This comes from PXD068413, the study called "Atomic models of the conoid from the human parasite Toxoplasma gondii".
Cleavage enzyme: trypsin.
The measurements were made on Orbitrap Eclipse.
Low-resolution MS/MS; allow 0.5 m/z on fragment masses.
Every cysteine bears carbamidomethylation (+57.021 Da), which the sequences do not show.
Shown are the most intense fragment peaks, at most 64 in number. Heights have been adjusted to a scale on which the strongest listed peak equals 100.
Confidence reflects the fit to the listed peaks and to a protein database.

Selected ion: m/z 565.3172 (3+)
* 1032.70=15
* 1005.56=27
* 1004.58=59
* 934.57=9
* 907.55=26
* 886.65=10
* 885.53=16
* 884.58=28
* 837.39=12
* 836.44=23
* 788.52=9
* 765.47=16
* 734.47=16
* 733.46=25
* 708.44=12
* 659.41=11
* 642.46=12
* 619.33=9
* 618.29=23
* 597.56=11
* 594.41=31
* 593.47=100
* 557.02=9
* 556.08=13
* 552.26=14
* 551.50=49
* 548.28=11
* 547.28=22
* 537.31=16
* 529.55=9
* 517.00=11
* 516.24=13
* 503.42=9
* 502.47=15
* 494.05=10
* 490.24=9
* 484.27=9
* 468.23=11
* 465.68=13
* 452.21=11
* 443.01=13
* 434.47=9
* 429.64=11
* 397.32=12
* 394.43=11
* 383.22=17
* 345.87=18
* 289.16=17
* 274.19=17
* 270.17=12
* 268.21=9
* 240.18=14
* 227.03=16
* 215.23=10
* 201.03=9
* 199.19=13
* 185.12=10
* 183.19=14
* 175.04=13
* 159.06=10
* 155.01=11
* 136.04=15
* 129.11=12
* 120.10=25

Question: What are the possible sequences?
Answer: LRLPLPPAAFCWPR
Confidence in the match: firm, 99%
Alternatives: n/a

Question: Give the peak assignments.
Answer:
175.04,y1
618.29,y4
765.47,y5
836.44,y6
907.55,y7
1004.58,y8
551.50,y9(2+)
270.17,b2
593.47,b5
345.87,b6(2+)
394.43,b7(2+)
465.68,b9(2+)
383.22,b3 or y5(2+)
120.10,imm(F)
159.06,imm(W)
594.41,b5 isotope
619.33,y4 isotope
837.39,y6 isotope
1005.56,y8 isotope

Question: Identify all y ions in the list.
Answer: y1, y4, y5, y6, y7, y8 and y9.

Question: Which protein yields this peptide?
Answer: Uncharacterized protein (TGME49_272000, S8GJ76), residues 1261 to 1274.